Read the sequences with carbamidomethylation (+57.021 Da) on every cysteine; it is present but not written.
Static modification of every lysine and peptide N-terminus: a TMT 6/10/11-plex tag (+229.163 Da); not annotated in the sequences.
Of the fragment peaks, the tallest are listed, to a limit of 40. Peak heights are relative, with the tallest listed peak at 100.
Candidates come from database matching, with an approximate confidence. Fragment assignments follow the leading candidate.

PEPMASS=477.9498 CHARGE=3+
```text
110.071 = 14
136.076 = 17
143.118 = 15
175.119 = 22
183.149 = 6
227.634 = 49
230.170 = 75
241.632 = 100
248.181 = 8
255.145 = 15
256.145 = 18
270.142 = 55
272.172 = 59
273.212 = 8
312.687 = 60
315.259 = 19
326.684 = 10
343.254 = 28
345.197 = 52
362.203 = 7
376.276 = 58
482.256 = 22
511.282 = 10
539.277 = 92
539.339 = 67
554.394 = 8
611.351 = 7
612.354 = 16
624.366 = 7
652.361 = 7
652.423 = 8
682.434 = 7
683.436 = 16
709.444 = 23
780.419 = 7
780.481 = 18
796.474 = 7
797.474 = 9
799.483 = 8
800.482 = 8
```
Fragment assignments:
| m/z | ion |
|---|---|
| 110.071 | immonium H |
| 136.076 | immonium Y |
| 230.170 | cleaved tag |
| 241.632 | b2^2 |
| 270.142 | b3^2 |
| 326.684 | b4^2 |
| 345.197 | b1 |
| 362.203 | b5^2 |
| 376.276 | y1 |
| 482.256 | b2 |
| 511.282 | a3 |
| 539.277 | b3 |
| 539.339 | y2 |
| 624.366 | a4 |
| 652.361 | b4 |
| 652.423 | y3 |
| 709.444 | y4 |
| 780.419 | b6 |
| 780.481 | y5 |
Best match: N[Deamidated]HGIAGLYK
P(correct): 0.99
Not ruled out: none close
PTMs: deamidation on N1
Theoretical neutral mass: 1430.8287 Da
Precursor mass error: -0.8 ppm
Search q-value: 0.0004
Protein match: Mitochondrial glutamate carrier 1 (Slc25a22, Q9D6M3)
Species: Mus musculus
Measured neutral mass: 1430.828 Da

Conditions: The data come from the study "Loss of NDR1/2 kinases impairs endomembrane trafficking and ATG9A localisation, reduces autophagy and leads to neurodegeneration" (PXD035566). Source organism: Mus musculus. The sample: strain: C57BL/6J background; material: hippocampus; time: postnatal day 20; extract: total proteome (phospho-enrichment flow-through), high-pH reversed-phase fraction; tmt mix: 5 control and 5 Ndr1/2 double knockout hippocampi; fraction: high-pH fraction 4. Proteolysis was carried out with trypsin. Instrument and fragmentation method: Orbitrap Eclipse, HCD.